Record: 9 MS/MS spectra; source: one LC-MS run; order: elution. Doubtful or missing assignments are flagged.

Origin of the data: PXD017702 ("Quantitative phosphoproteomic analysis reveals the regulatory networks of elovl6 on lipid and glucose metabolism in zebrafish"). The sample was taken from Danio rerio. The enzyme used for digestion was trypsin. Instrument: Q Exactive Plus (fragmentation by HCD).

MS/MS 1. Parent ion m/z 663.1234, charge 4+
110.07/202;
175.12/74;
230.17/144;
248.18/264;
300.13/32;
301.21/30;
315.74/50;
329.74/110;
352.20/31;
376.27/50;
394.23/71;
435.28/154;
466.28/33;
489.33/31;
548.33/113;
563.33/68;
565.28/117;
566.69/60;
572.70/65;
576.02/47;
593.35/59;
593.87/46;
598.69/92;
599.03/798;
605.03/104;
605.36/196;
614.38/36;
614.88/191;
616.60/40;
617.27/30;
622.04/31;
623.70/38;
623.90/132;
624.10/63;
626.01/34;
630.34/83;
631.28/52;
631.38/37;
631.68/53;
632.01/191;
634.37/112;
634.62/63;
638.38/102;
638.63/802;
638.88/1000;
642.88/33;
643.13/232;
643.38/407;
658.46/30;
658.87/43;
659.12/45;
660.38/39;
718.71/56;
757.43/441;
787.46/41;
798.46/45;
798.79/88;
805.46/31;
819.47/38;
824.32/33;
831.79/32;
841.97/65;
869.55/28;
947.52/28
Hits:
* [+229.1629]-AK[+229.1629]PNPETATK[+229.1629]S[+79.9663]PPPPPPR, 95%
Matched intensity: 45%
Identified fragments:
110.07/202 unknown;
175.12/74 y1;
230.17/144 intact tag;
248.18/264 unknown;
300.13/32 unknown;
301.21/30 b1;
315.74/50 unknown;
329.74/110 b2++;
352.20/31 y3-NH3;
376.27/50 unknown;
394.23/71 unknown;
435.28/154 b4++;
466.28/33 y4;
489.33/31 unknown;
548.33/113 b6++;
563.33/68 y5;
565.28/117 unknown;
566.69/60 unknown;
572.70/65 unknown;
576.02/47 b10+++;
593.35/59 unknown;
593.87/46 unknown;
598.69/92 unknown;
599.03/798 unknown;
605.03/104 unknown;
605.36/196 unknown;
614.38/36 unknown;
614.88/191 unknown;
616.60/40 unknown;
617.27/30 unknown;
622.04/31 unknown;
623.70/38 unknown;
623.90/132 unknown;
624.10/63 unknown;
626.01/34 unknown;
630.34/83 unknown;
631.28/52 unknown;
631.38/37 unknown;
631.68/53 b11+++;
632.01/191 unknown;
634.37/112 b8++;
634.62/63 unknown;
638.38/102 unknown;
638.63/802 precursor-H3PO4++++;
638.88/1000 precursor-H3PO4++++ M+1;
642.88/33 y10-H3PO4++;
643.13/232 unknown;
643.38/407 unknown;
658.46/30 b2;
658.87/43 precursor-NH3++++;
659.12/45 precursor-NH3++++ M+1;
660.38/39 y6;
718.71/56 unknown;
757.43/441 y7;
787.46/41 unknown;
798.46/45 unknown;
798.79/88 unknown;
805.46/31 unknown;
819.47/38 unknown;
824.32/33 unknown;
831.79/32 unknown;
841.97/65 y14-H3PO4++;
869.55/28 b4;
947.52/28 y16-H3PO4++

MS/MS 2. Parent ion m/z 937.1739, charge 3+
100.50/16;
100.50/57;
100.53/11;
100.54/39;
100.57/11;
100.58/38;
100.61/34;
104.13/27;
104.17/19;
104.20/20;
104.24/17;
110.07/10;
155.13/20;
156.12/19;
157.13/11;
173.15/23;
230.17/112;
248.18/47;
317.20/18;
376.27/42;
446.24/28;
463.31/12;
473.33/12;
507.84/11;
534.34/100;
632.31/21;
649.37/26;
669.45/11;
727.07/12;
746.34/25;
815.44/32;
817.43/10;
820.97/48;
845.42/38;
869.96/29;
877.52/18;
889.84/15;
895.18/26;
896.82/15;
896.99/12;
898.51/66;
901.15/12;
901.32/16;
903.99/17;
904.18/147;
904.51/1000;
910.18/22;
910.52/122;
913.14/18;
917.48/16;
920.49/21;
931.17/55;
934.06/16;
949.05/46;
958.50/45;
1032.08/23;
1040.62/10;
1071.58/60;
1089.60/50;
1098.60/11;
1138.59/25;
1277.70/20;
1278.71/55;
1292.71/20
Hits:
* [+229.1629]-SEGENVILPGTGK[+229.1629]RPS[+79.9663]DASK[+229.1629], 98%
Matched intensity: 63%
Identified fragments:
100.50/16 unknown;
100.50/57 unknown;
100.53/11 unknown;
100.54/39 unknown;
100.57/11 unknown;
100.58/38 unknown;
100.61/34 unknown;
104.13/27 unknown;
104.17/19 unknown;
104.20/20 unknown;
104.24/17 unknown;
110.07/10 unknown;
155.13/20 unknown;
156.12/19 unknown;
157.13/11 unknown;
173.15/23 unknown;
230.17/112 intact tag;
248.18/47 unknown;
317.20/18 b1;
376.27/42 y1;
446.24/28 b2;
463.31/12 y2;
473.33/12 unknown;
507.84/11 unknown;
534.34/100 y3;
632.31/21 b4;
649.37/26 y4;
669.45/11 unknown;
727.07/12 unknown;
746.34/25 b5;
815.44/32 y6-H3PO4;
817.43/10 a6;
820.97/48 y12-H3PO4++;
845.42/38 b6;
869.96/29 y12++;
877.52/18 y13-H3PO4++;
889.84/15 unknown;
895.18/26 unknown;
896.82/15 unknown;
896.99/12 unknown;
898.51/66 unknown;
901.15/12 unknown;
901.32/16 unknown;
903.99/17 unknown;
904.18/147 unknown;
904.51/1000 precursor-H3PO4+++;
910.18/22 unknown;
910.52/122 unknown;
913.14/18 unknown;
917.48/16 unknown;
920.49/21 unknown;
931.17/55 precursor-H2O+++;
934.06/16 y14-H3PO4++;
949.05/46 b14++;
958.50/45 b7;
1032.08/23 b16-H3PO4++;
1040.62/10 y16-H3PO4++;
1071.58/60 b8;
1089.60/50 y16++;
1098.60/11 unknown;
1138.59/25 b17++;
1277.70/20 unknown;
1278.71/55 unknown;
1292.71/20 unknown

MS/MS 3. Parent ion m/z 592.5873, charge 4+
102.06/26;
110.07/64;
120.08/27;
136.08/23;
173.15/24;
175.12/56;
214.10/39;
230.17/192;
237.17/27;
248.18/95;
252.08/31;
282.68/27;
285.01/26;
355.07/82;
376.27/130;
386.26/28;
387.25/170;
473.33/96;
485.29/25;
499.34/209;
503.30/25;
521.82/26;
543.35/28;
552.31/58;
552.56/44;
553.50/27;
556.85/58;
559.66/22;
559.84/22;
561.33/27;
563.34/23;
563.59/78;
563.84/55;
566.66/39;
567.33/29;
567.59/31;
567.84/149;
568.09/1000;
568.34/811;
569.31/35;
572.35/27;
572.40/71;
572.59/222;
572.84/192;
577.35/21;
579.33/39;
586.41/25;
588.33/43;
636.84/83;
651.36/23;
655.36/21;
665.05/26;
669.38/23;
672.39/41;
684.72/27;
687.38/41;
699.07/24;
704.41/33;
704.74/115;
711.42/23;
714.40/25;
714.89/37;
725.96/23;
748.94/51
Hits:
* [+229.1629]-AK[+229.1629]DTVS[+79.9663]DDGVLRPVK[+229.1629], 75%
* [+229.1629]-AK[+229.1629]DT[+79.9663]VSDDGVLRPVK[+229.1629], 25%
The doubt is over which residue is modified.
Identified fragments (best match):
102.06/26 unknown;
110.07/64 unknown;
120.08/27 unknown;
136.08/23 unknown;
173.15/24 unknown;
175.12/56 unknown;
214.10/39 unknown;
230.17/192 intact tag;
237.17/27 unknown;
248.18/95 unknown;
252.08/31 unknown;
282.68/27 unknown;
285.01/26 unknown;
355.07/82 unknown;
376.27/130 y1;
386.26/28 unknown;
387.25/170 b3++;
473.33/96 unknown;
485.29/25 unknown;
499.34/209 y7++;
503.30/25 unknown;
521.82/26 b6-H3PO4++;
543.35/28 unknown;
552.31/58 unknown;
552.56/44 unknown;
553.50/27 unknown;
556.85/58 y8++;
559.66/22 unknown;
559.84/22 unknown;
561.33/27 unknown;
563.34/23 unknown;
563.59/78 unknown;
563.84/55 unknown;
566.66/39 unknown;
567.33/29 unknown;
567.59/31 unknown;
567.84/149 unknown;
568.09/1000 precursor-H3PO4++++;
568.34/811 precursor-H3PO4++++ M+1;
569.31/35 unknown;
572.35/27 unknown;
572.40/71 y3;
572.59/222 unknown;
572.84/192 unknown;
577.35/21 unknown;
579.33/39 b7-H3PO4++;
586.41/25 unknown;
588.33/43 precursor-NH3++++;
636.84/83 b8-H3PO4++;
651.36/23 unknown;
655.36/21 unknown;
665.05/26 unknown;
669.38/23 unknown;
672.39/41 unknown;
684.72/27 unknown;
687.38/41 unknown;
699.07/24 unknown;
704.41/33 unknown;
704.74/115 unknown;
711.42/23 unknown;
714.40/25 unknown;
714.89/37 b10-H3PO4++;
725.96/23 unknown;
748.94/51 y12-H3PO4++

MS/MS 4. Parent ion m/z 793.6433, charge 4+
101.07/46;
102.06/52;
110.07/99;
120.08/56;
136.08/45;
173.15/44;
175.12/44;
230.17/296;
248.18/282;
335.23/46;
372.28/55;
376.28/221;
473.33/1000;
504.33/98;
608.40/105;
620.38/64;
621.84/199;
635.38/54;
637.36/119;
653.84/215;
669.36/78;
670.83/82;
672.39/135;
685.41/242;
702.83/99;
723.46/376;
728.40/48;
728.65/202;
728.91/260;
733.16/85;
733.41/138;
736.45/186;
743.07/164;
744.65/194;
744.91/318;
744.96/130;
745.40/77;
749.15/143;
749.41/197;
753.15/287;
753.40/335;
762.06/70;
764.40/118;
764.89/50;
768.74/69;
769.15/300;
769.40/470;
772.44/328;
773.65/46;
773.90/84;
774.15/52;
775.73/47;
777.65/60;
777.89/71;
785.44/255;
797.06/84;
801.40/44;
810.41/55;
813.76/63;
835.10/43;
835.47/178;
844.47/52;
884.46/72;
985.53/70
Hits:
* [+229.1629]-M[+15.9949]IIS[+79.9663]PERHDPFADGGK[+229.1629]T[+79.9663]PDPK[+229.1629], 90%
Matched intensity: 39%
Identified fragments:
101.07/46 unknown;
102.06/52 imm E;
110.07/99 imm H;
120.08/56 imm F;
136.08/45 unknown;
173.15/44 unknown;
175.12/44 unknown;
230.17/296 intact tag;
248.18/282 unknown;
335.23/46 unknown;
372.28/55 unknown;
376.28/221 y1;
473.33/1000 y2;
504.33/98 unknown;
608.40/105 unknown;
620.38/64 y8-H3PO4++;
621.84/199 unknown;
635.38/54 unknown;
637.36/119 unknown;
653.84/215 b9-H3PO4++;
669.36/78 y8++;
670.83/82 unknown;
672.39/135 b4-H3PO4;
685.41/242 y4;
702.83/99 b9++;
723.46/376 unknown;
728.40/48 unknown;
728.65/202 unknown;
728.91/260 unknown;
733.16/85 unknown;
733.41/138 unknown;
736.45/186 unknown;
743.07/164 unknown;
744.65/194 unknown;
744.91/318 unknown;
744.96/130 unknown;
745.40/77 unknown;
749.15/143 unknown;
749.41/197 unknown;
753.15/287 unknown;
753.40/335 unknown;
762.06/70 unknown;
764.40/118 unknown;
764.89/50 unknown;
768.74/69 unknown;
769.15/300 precursor-H3PO4++++;
769.40/470 precursor-H3PO4++++ M+1;
772.44/328 unknown;
773.65/46 unknown;
773.90/84 unknown;
774.15/52 unknown;
775.73/47 unknown;
777.65/60 precursor-CH4SO++++;
777.89/71 precursor-CH4SO++++ M+1;
785.44/255 unknown;
797.06/84 unknown;
801.40/44 y17+++;
810.41/55 unknown;
813.76/63 unknown;
835.10/43 unknown;
835.47/178 y12-H3PO4++;
844.47/52 unknown;
884.46/72 y12++;
985.53/70 unknown

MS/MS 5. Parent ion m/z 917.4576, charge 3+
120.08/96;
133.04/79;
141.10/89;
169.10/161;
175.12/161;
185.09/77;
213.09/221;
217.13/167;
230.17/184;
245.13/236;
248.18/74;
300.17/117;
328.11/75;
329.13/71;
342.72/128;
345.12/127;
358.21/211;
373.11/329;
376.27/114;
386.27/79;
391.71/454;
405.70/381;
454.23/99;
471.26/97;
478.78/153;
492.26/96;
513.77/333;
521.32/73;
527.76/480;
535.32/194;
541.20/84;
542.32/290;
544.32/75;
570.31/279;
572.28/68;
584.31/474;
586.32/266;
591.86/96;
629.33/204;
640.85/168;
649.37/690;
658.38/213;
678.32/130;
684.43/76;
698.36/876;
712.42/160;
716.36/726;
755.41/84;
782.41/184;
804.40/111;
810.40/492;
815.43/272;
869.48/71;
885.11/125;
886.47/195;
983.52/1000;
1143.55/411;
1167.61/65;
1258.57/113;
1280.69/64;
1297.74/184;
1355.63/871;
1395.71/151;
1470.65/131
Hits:
* [+229.1629]-RSS[+79.9663]GLPFLLDPDC[+57.0215]PAVSTGPAQR, 55%
* [+229.1629]-RS[+79.9663]SGLPFLLDPDC[+57.0215]PAVSTGPAQR, 40%
The doubt is over which residue is modified.
Identified fragments (best match):
120.08/96 imm F;
133.04/79 imm C(cam);
141.10/89 internal-PA-CO;
169.10/161 internal-PA;
175.12/161 y1;
185.09/77 internal-DP-CO;
213.09/221 internal-DP;
217.13/167 internal-PF-CO;
230.17/184 intact tag;
245.13/236 internal-PF;
248.18/74 unknown;
300.17/117 b4-H3PO4++;
328.11/75 internal-DPD;
329.13/71 internal-C[+57.0215]PA;
342.72/128 unknown;
345.12/127 unknown;
358.21/211 internal-LPF;
373.11/329 internal-PDC[+57.0215];
376.27/114 unknown;
386.27/79 b1;
391.71/454 unknown;
405.70/381 b5++;
454.23/99 b6++;
471.26/97 y4;
478.78/153 b7-H3PO4++;
492.26/96 y10++;
513.77/333 unknown;
521.32/73 unknown;
527.76/480 b7++;
535.32/194 b8-H3PO4++;
541.20/84 internal-PDC[+57.0215]PA;
542.32/290 b3-H3PO4;
544.32/75 unknown;
570.31/279 unknown;
572.28/68 y11++;
584.31/474 b8++;
586.32/266 internal-PFLLD;
591.86/96 b9-H3PO4++;
629.33/204 y6;
640.85/168 b9++;
649.37/690 b10-H3PO4++;
658.38/213 unknown;
678.32/130 y13++;
684.43/76 unknown;
698.36/876 b10++;
712.42/160 b5-H3PO4;
716.36/726 y7;
755.41/84 b12-H3PO4++;
782.41/184 a5;
804.40/111 b12++;
810.40/492 b5;
815.43/272 y8;
869.48/71 unknown;
885.11/125 unknown;
886.47/195 y9;
983.52/1000 y10;
1143.55/411 y11;
1167.61/65 b8;
1258.57/113 y12;
1280.69/64 b9;
1297.74/184 b10-H3PO4;
1355.63/871 y13;
1395.71/151 b10;
1470.65/131 y14

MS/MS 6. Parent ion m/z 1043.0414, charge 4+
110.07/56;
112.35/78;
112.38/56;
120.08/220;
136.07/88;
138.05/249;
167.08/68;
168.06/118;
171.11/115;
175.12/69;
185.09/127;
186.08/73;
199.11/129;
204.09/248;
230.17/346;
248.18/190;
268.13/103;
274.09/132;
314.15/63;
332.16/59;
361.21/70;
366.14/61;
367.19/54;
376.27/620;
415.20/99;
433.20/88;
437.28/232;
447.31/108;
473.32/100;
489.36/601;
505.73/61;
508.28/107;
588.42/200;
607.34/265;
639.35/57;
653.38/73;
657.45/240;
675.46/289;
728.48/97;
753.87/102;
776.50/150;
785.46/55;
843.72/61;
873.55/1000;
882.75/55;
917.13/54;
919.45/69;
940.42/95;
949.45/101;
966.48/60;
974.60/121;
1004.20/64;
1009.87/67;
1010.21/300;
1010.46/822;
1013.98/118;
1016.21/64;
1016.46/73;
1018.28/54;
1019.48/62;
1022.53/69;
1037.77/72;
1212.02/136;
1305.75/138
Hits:
* [+229.1629]-M[+15.9949]NRS[+79.9663]PVPHLPGRTS[+79.9663]PGSTVTSVLSPSFTPTSVIK[+229.1629], 50%
* [+229.1629]-M[+15.9949]NRS[+79.9663]PVPHLPGRTSPGSTVTSVLS[+79.9663]PSFTPTSVIK[+229.1629], 10%
* [+229.1629]-M[+15.9949]NRS[+79.9663]PVPHLPGRT[+79.9663]SPGSTVTSVLSPSFTPTSVIK[+229.1629], 5%
* [+229.1629]-M[+15.9949]NRSPVPHLPGRTS[+79.9663]PGSTVTSVLS[+79.9663]PSFTPTSVIK[+229.1629], 5%
* something else, 30%
The doubt is over which residue is modified.
Identified fragments (best match):
110.07/56 imm H;
112.35/78 unknown;
112.38/56 unknown;
120.08/220 imm F;
136.07/88 unknown;
138.05/249 unknown;
167.08/68 internal-SP-H2O;
168.06/118 unknown;
171.11/115 internal-TP-CO;
175.12/69 unknown;
185.09/127 internal-SP;
186.08/73 unknown;
199.11/129 internal-TP;
204.09/248 unknown;
230.17/346 intact tag;
248.18/190 unknown;
268.13/103 unknown;
274.09/132 unknown;
314.15/63 internal-PSF-H2O;
332.16/59 internal-PSF;
361.21/70 unknown;
366.14/61 unknown;
367.19/54 unknown;
376.27/620 y1;
415.20/99 unknown;
433.20/88 internal-PSFT;
437.28/232 y6++;
447.31/108 unknown;
473.32/100 unknown;
489.36/601 y2;
505.73/61 b6++;
508.28/107 unknown;
588.42/200 y3;
607.34/265 unknown;
639.35/57 unknown;
653.38/73 y10++;
657.45/240 y4-H2O;
675.46/289 y4;
728.48/97 unknown;
753.87/102 unknown;
776.50/150 y5;
785.46/55 unknown;
843.72/61 unknown;
873.55/1000 y6;
882.75/55 unknown;
917.13/54 unknown;
919.45/69 b14-H3PO4++;
940.42/95 unknown;
949.45/101 unknown;
966.48/60 unknown;
974.60/121 y7;
1004.20/64 unknown;
1009.87/67 unknown;
1010.21/300 unknown;
1010.46/822 b6;
1013.98/118 unknown;
1016.21/64 unknown;
1016.46/73 unknown;
1018.28/54 unknown;
1019.48/62 unknown;
1022.53/69 unknown;
1037.77/72 unknown;
1212.02/136 unknown;
1305.75/138 y10

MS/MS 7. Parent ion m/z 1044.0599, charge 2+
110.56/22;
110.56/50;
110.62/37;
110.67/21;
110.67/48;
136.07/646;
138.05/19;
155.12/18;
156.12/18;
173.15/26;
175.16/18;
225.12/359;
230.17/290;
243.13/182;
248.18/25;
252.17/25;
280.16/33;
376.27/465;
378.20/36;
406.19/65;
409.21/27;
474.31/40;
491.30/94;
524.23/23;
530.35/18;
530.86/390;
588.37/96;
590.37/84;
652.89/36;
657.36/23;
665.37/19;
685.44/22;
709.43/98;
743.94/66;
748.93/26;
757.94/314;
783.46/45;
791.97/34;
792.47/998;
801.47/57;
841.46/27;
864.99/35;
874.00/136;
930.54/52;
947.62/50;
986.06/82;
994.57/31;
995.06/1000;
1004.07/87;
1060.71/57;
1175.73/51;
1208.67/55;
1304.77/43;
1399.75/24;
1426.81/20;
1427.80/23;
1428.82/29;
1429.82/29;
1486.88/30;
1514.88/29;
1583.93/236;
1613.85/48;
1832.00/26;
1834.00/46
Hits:
* [+42.0106]-SLYPS[+79.9663]LEDLK[+229.1629]VDK[+229.1629], 99%
Matched intensity: 74%
Identified fragments:
110.56/22 unknown;
110.56/50 unknown;
110.62/37 unknown;
110.67/21 unknown;
110.67/48 unknown;
136.07/646 imm Y;
138.05/19 unknown;
155.12/18 unknown;
156.12/18 unknown;
173.15/26 unknown;
175.16/18 unknown;
225.12/359 b2-H2O;
230.17/290 intact tag;
243.13/182 b2;
248.18/25 unknown;
252.17/25 unknown;
280.16/33 unknown;
376.27/465 y1;
378.20/36 a3;
406.19/65 b3;
409.21/27 unknown;
474.31/40 unknown;
491.30/94 y2;
524.23/23 unknown;
530.35/18 unknown;
530.86/390 unknown;
588.37/96 y6++;
590.37/84 y3;
652.89/36 y7++;
657.36/23 unknown;
665.37/19 unknown;
685.44/22 internal-DLK[+229.1629]V;
709.43/98 y8++;
743.94/66 y9-H3PO4++;
748.93/26 unknown;
757.94/314 unknown;
783.46/45 unknown;
791.97/34 unknown;
792.47/998 y10-H3PO4++;
801.47/57 unknown;
841.46/27 y10++;
864.99/35 unknown;
874.00/136 y11-H3PO4++;
930.54/52 y12-H3PO4++;
947.62/50 y4;
986.06/82 unknown;
994.57/31 unknown;
995.06/1000 precursor-H3PO4++;
1004.07/87 unknown;
1060.71/57 y5;
1175.73/51 y6;
1208.67/55 unknown;
1304.77/43 y7;
1399.75/24 b10-H3PO4;
1426.81/20 unknown;
1427.80/23 unknown;
1428.82/29 unknown;
1429.82/29 unknown;
1486.88/30 y9-H3PO4;
1514.88/29 unknown;
1583.93/236 y10-H3PO4;
1613.85/48 b12-H3PO4;
1832.00/26 unknown;
1834.00/46 unknown

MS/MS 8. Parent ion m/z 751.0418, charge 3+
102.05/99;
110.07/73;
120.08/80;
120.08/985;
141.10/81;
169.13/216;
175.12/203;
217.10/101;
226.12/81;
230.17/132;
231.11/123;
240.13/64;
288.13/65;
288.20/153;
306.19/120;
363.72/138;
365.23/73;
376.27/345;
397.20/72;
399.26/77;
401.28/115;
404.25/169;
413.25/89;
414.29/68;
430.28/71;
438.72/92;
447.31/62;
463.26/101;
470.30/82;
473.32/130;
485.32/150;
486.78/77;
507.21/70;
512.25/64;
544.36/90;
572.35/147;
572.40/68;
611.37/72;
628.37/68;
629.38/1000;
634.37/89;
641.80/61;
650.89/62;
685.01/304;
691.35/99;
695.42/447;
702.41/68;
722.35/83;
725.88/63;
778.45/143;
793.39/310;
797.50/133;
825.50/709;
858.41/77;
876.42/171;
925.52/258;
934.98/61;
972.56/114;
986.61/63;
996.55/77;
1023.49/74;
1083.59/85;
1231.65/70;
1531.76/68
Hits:
* [+229.1629]-ALASGPVFSAFT[+79.9663]PQS[+79.9663]ILR, 99%
Matched intensity: 56%
Identified fragments:
102.05/99 unknown;
110.07/73 unknown;
120.08/80 unknown;
120.08/985 imm F;
141.10/81 unknown;
169.13/216 unknown;
175.12/203 y1;
217.10/101 unknown;
226.12/81 internal-PQ;
230.17/132 intact tag;
231.11/123 unknown;
240.13/64 unknown;
288.13/65 unknown;
288.20/153 y2;
306.19/120 unknown;
363.72/138 unknown;
365.23/73 unknown;
376.27/345 unknown;
397.20/72 y6++;
399.26/77 unknown;
401.28/115 y3;
404.25/169 unknown;
413.25/89 unknown;
414.29/68 b2;
430.28/71 unknown;
438.72/92 y7-H3PO4++;
447.31/62 unknown;
463.26/101 unknown;
470.30/82 y4-H3PO4;
473.32/130 unknown;
485.32/150 b3;
486.78/77 unknown;
507.21/70 unknown;
512.25/64 y8-H3PO4++;
544.36/90 a4;
572.35/147 b4;
572.40/68 unknown;
611.37/72 b5-H2O;
628.37/68 unknown;
629.38/1000 b5;
634.37/89 unknown;
641.80/61 unknown;
650.89/62 unknown;
685.01/304 unknown;
691.35/99 unknown;
695.42/447 y6-H3PO4;
702.41/68 unknown;
722.35/83 unknown;
725.88/63 unknown;
778.45/143 unknown;
793.39/310 y6;
797.50/133 a7;
825.50/709 b7;
858.41/77 unknown;
876.42/171 y7-H3PO4;
925.52/258 unknown;
934.98/61 unknown;
972.56/114 b8;
986.61/63 unknown;
996.55/77 unknown;
1023.49/74 y8-H3PO4;
1083.59/85 unknown;
1231.65/70 unknown;
1531.76/68 unknown

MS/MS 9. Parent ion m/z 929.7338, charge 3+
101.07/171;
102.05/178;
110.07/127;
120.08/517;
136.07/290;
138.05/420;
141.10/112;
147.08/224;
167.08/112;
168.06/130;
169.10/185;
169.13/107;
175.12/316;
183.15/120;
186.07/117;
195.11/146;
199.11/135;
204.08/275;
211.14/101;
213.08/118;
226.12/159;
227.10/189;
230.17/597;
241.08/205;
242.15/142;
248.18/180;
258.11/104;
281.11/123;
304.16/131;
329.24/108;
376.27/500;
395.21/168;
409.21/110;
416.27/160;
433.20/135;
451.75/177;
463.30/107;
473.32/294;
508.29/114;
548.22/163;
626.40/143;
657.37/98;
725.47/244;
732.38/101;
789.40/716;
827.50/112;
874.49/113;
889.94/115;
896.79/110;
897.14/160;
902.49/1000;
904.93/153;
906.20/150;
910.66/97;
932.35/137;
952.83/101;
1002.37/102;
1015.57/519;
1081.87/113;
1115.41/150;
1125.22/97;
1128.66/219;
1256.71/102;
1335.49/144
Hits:
* [+229.1629]-VQSGMGLILQGYNS[+79.9663]GS[+79.9663]EEDEER, 60%
* [+229.1629]-VQSGMGLILQGY[+79.9663]NSGS[+79.9663]EEDEER, 35%
The doubt is over which residue is modified.
Identified fragments (best match):
101.07/171 imm Q;
102.05/178 imm E;
110.07/127 unknown;
120.08/517 unknown;
136.07/290 imm Y;
138.05/420 unknown;
141.10/112 unknown;
147.08/224 unknown;
167.08/112 unknown;
168.06/130 unknown;
169.10/185 unknown;
169.13/107 unknown;
175.12/316 y1;
183.15/120 unknown;
186.07/117 unknown;
195.11/146 unknown;
199.11/135 unknown;
204.08/275 unknown;
211.14/101 unknown;
213.08/118 unknown;
226.12/159 unknown;
227.10/189 unknown;
230.17/597 intact tag;
241.08/205 unknown;
242.15/142 unknown;
248.18/180 unknown;
258.11/104 unknown;
281.11/123 unknown;
304.16/131 y2;
329.24/108 b1;
376.27/500 unknown;
395.21/168 unknown;
409.21/110 unknown;
416.27/160 unknown;
433.20/135 y3;
451.75/177 unknown;
463.30/107 unknown;
473.32/294 unknown;
508.29/114 unknown;
548.22/163 y4;
626.40/143 unknown;
657.37/98 unknown;
725.47/244 unknown;
732.38/101 b5;
789.40/716 b6;
827.50/112 unknown;
874.49/113 a7;
889.94/115 unknown;
896.79/110 unknown;
897.14/160 unknown;
902.49/1000 b7;
904.93/153 unknown;
906.20/150 unknown;
910.66/97 unknown;
932.35/137 y8-H3PO4;
952.83/101 unknown;
1002.37/102 unknown;
1015.57/519 b8;
1081.87/113 unknown;
1115.41/150 unknown;
1125.22/97 unknown;
1128.66/219 b9;
1256.71/102 b10;
1335.49/144 unknown